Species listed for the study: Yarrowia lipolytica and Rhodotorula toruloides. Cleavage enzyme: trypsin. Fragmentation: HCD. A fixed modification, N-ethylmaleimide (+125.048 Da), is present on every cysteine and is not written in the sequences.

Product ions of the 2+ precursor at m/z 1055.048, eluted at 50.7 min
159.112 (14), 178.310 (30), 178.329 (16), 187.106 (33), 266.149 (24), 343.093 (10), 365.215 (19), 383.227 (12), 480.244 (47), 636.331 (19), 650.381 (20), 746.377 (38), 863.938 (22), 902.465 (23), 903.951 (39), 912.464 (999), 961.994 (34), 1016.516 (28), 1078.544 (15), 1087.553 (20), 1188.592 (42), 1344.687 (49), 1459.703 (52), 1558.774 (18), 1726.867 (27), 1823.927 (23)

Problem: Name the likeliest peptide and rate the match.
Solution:
#1 SVVPPAVDGVTANGVSQQQQK	99%

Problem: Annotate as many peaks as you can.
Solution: a2 at 159.112 | b2 at 187.106 | PPA internal at 266.149 | b4-H2O at 365.215 | b4 at 383.227 | PPAVD internal at 480.244 | b7 at 650.381 | y6 at 746.377 | y17²⁺ at 863.938 | y8 at 902.465 | y18-NH3²⁺ at 903.951 | y18²⁺ at 912.464 | y19²⁺ at 961.994 | y9 at 1016.516 | y10 at 1087.553 | y11 at 1188.592 | y13 at 1344.687 | y14 at 1459.703 | y15 at 1558.774 | y17 at 1726.867 | y18 at 1823.927

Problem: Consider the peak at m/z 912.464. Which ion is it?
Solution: m/z 912.464 is labelled y18²⁺, which refers to the last 18 residues (PPAVDGVTANGVSQQQQK), charge 2+.